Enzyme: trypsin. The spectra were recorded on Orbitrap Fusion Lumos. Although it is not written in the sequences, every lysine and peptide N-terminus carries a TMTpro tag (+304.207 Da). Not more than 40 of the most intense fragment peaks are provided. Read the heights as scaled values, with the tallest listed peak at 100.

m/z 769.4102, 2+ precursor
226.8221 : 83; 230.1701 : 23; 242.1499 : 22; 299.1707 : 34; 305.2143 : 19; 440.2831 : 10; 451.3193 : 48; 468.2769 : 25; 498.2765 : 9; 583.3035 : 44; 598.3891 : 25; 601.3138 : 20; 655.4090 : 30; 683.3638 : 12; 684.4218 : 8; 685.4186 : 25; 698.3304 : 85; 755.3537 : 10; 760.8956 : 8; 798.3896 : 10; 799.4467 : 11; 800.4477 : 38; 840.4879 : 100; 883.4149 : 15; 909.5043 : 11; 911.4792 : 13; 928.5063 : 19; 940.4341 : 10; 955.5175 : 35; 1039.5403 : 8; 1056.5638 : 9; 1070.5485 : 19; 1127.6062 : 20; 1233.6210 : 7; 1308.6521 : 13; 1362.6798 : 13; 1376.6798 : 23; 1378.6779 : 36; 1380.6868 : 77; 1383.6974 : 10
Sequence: YDN[Deamidated]GQGFK (firm)
Modifications: deamidation on N3
Mass error: -0.7 ppm
Intensity explained: 47%
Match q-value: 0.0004
Taxon: Bdellovibrio bacteriovorus
Residues whose order the peaks leave open: none
Ion assignments: 305.2143 whole tag, 440.2831 a1, 451.3193 y1, 468.2769 b1, 583.3035 b2, 598.3891 y2, 655.4090 y3, 698.3304 b3, 755.3537 b4, 760.8956 p-NH3 2+, 840.4879 y5, 883.4149 b5, 940.4341 b6, 955.5175 y6, 1070.5485 y7